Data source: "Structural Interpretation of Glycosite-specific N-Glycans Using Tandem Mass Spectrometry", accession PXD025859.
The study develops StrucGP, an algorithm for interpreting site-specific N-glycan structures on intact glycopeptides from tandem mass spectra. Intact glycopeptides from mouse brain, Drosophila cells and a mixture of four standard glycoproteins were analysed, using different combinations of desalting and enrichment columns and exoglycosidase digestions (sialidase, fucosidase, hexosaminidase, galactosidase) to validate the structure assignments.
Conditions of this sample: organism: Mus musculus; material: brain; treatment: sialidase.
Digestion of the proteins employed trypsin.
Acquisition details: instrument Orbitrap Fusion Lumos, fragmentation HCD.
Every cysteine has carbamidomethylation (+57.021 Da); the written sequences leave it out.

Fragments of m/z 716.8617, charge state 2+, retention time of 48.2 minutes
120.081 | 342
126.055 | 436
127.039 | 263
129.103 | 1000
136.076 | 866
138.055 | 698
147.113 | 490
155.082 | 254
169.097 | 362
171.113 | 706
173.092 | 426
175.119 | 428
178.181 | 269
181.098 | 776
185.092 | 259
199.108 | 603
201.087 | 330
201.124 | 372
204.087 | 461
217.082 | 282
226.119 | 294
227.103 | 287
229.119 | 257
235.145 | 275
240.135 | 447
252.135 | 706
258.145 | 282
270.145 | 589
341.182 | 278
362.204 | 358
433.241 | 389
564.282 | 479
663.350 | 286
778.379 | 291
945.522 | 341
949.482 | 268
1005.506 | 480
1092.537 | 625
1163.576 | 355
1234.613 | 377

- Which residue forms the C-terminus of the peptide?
  Lysine, i.e. K.

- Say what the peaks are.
  129.103 (y1-H2O), 147.113 (y1), 155.082 (int. TA-H2O), 171.113 (a2), 173.092 (int. TA), 181.098 (b2-H2O), 199.108 (b2), 201.124 (int. LD-CO), 229.119 (int. LD), 252.135 (b3-H2O), 258.145 (y2-NH3), 270.145 (b3), 341.182 (b4), 362.204 (y3), 433.241 (y4), 564.282 (y5), 663.350 (y6), 778.379 (y7), 1005.506 (y10), 1092.537 (y11), 1163.576 (y12), 1234.613 (y13)

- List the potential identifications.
  PTAASGGLDVMASQK
Assignment confidence: 0.99
Not ruled out: none